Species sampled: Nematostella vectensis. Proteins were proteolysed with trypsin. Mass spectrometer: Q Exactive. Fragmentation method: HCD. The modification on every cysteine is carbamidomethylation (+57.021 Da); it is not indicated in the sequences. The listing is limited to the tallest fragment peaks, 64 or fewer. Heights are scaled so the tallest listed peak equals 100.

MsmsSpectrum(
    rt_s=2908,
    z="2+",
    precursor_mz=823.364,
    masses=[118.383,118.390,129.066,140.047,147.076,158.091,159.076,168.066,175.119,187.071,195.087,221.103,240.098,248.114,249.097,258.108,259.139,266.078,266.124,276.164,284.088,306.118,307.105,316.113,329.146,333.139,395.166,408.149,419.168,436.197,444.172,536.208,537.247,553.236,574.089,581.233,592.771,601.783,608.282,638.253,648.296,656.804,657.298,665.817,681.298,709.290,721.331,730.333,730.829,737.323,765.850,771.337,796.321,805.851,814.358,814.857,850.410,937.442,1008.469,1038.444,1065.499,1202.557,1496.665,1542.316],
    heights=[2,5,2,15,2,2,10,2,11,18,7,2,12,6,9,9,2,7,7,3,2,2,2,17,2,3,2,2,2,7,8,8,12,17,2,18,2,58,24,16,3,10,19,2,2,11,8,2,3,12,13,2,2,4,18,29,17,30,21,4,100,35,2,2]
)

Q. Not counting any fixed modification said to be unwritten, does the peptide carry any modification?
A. No, none to report.

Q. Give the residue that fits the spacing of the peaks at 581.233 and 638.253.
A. Gap of 57.020 observed, consistent with residue mass 57.021 for glycine (G).

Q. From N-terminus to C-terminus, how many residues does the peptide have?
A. Length: 15 residues.

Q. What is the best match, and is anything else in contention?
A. DAEQHGASLEATCTR
Estimated confidence: secure, 99%

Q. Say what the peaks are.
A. 175.12 -> y1 +R; 276.16 -> y2 +T; 436.20 -> y3 +C; 537.25 -> y4 +T; 608.28 -> y5 +A; 737.32 -> y6 +E; 850.41 -> y7 +L; 937.44 -> y8 +S; 1008.47 -> y9 +A; 1065.50 -> y10 +G; 1202.56 -> y11 +H; 601.78 -> y11 2+; 665.82 -> y12 2+ +Q; 730.33 -> y13 2+ +E; 765.85 -> y14 2+ +A; 187.07 -> b2 +DA; 316.11 -> b3 +E; 444.17 -> b4 +Q; 581.23 -> b5 +H; 638.25 -> b6 +G; 709.29 -> b7 +A; 796.32 -> b8 +S; 1038.44 -> b10 +LE; 158.09 -> y1-NH3; 259.14 -> y2-NH3; 419.17 -> y3-NH3; 656.80 -> y12-H2O 2+; 657.30 -> y12-NH3 2+; 721.33 -> y13-H2O 2+; 159.08 -> a2; 553.24 -> a5; 681.30 -> a7; 814.36 -> parent-H2O 2+; 814.86 -> parent-NH3 2+; 129.07 -> int(GA); 195.09 -> int(HG); 240.10 -> int(EQ-H2O); 258.11 -> int(EQ); 266.12 -> int(QH); 329.15 -> int(AEQ); 395.17 -> int(EQH); 730.83 -> y13 2+ isotope

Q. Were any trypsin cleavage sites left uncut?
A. Missed sites: 0.

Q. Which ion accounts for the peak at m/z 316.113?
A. m/z 316.113: b3, the first 3 residues (DAE), charge 1+.